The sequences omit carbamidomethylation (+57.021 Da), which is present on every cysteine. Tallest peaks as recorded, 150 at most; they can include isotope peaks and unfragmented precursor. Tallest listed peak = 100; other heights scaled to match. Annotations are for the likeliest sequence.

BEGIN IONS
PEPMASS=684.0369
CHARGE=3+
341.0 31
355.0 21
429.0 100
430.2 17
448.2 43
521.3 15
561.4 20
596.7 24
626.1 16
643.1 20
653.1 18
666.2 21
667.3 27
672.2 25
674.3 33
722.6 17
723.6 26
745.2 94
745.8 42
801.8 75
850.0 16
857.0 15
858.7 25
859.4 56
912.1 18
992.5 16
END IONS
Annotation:
- 448.2: y4
- 561.4: y5
- 596.7: b11^2+
- 674.3: y6
- 745.8: b14^2+
- 801.8: b15^2+
- 858.7: y8
- 859.4: b16^2+
First choice: GFLRGDQYAIALALLDEGK - strong
PTMs: none
Bond coverage: 5 of 18
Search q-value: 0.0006
Species: Oryza sativa
Residues the ladder does not order: G1-A11, L12-A13, E17-K19

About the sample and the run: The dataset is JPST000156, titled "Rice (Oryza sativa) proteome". Sample: Oryza sativa. The sample: material: undifferentiated cultured cells; extract: tryptic digest. Cleaved with trypsin. What were the spectra measured on? LTQ Orbitrap. Low-resolution MS/MS; allow 0.5 m/z on fragment masses.